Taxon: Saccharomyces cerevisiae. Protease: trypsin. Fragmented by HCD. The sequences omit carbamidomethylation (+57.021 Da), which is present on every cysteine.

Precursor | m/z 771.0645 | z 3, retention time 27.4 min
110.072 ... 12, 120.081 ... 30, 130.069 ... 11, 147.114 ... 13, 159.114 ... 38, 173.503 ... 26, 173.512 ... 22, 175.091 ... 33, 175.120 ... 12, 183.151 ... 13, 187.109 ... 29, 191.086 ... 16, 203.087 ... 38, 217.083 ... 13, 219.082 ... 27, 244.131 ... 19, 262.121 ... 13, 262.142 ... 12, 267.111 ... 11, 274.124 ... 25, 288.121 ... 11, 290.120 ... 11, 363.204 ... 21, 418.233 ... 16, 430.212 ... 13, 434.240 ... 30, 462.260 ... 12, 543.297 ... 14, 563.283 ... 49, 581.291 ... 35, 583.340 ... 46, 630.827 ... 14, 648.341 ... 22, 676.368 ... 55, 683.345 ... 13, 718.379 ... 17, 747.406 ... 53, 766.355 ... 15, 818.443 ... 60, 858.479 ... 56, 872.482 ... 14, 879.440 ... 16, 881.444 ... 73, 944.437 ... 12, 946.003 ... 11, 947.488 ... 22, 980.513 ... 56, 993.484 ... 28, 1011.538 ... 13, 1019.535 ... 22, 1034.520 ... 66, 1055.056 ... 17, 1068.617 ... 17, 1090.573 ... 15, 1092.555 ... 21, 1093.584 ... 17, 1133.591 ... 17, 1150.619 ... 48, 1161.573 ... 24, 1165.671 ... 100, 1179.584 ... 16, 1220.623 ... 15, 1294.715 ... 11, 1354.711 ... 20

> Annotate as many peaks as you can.
147.11  y1
262.14  y2
462.26  y4
648.34  y5
858.48  y7
1068.62  y9
1165.67  y10
583.34  y10++
1294.72  y11
872.48  y15++
946.00  y16++
1019.54  y17++
1055.06  y18++
1090.57  y19++
203.09  b2
274.12  b3
244.13  y2-H2O
175.09  a2
110.07  imm H
120.08  imm F

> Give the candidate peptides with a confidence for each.
MAAFM[Oxidation]ALQHEPPLPIWSLDK, secure

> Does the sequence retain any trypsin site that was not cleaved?
No site was missed.

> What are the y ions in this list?
y1, y2, y4, y5, y7, y9, y10, y11, y15, y16, y17, y18 and y19.